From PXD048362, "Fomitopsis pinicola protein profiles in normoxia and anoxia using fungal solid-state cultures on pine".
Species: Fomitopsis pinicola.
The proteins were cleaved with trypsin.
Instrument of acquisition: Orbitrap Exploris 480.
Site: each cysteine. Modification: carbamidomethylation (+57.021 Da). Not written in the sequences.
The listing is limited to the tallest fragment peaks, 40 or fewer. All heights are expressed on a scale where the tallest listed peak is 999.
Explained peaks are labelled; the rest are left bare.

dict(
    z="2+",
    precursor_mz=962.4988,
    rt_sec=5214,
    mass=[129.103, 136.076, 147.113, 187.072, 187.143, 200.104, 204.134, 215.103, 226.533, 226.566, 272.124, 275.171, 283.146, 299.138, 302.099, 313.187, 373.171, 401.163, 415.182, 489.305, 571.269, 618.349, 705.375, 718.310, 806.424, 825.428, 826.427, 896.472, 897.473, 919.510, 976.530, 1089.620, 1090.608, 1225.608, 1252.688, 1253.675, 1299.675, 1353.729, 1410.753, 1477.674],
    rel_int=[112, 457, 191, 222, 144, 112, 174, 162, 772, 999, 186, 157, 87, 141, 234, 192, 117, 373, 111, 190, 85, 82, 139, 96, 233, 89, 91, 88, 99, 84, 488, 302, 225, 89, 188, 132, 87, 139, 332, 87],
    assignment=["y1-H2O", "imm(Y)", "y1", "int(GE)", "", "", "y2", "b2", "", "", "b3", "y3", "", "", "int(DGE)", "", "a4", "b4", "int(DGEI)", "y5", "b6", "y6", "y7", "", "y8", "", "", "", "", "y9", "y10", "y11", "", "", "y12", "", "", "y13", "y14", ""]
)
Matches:
1. VDGEIGTYLGLTSETLAGK (99%)
Calculated mass: 1922.9837 Da; Mass error: -0.3 ppm; Protein: 3-hydroxyisobutyryl-CoA hydrolase (FOMPIDRAFT_126076, S8FBQ0); Residues the ladder does not order: V1-D2, T15-L16